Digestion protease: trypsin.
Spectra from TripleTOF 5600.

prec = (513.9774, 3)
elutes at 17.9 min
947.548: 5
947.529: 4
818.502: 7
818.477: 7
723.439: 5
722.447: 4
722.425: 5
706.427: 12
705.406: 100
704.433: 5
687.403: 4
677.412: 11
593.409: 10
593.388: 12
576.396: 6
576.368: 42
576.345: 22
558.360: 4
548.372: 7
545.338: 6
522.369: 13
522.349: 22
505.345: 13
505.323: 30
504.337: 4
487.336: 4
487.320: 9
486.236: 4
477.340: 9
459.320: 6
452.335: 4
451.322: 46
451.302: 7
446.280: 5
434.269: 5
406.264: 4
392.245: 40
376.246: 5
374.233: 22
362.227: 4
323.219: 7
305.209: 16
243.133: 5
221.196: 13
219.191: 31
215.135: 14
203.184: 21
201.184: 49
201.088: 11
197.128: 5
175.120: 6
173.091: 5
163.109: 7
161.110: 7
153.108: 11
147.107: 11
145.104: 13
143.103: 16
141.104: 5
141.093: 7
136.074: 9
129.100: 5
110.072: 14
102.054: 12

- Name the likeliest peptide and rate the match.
  [iTRAQ8plex]-SLAEIEAAK[iTRAQ8plex] (confident)

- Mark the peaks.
  705.41 = b4; 451.32 = y1; 576.37 = b3; 392.25 = b1; 505.32 = b2; 522.35 = y2; 305.21 = intact tag; 102.05 = imm. E; 593.39 = y3; 677.41 = a4; 201.09 = int. AE; 487.32 = b2-18; 477.34 = a2; 548.37 = a3; 818.50 = b5; 243.13 = int. EI; 173.09 = int. AE-28; 704.43 = y4-18; 722.43 = y4; 687.40 = b4-18; 947.53 = b6; 558.36 = b3-18

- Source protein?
  BPL/LPL catalytic domain-containing protein (Ahy_A07g033633, A0A445C9W0), residues 57 to 65.

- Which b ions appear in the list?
  b1, b2, b3, b4, b5 and b6.

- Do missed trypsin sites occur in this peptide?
  No site was missed.

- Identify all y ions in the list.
  y1, y2, y3 and y4.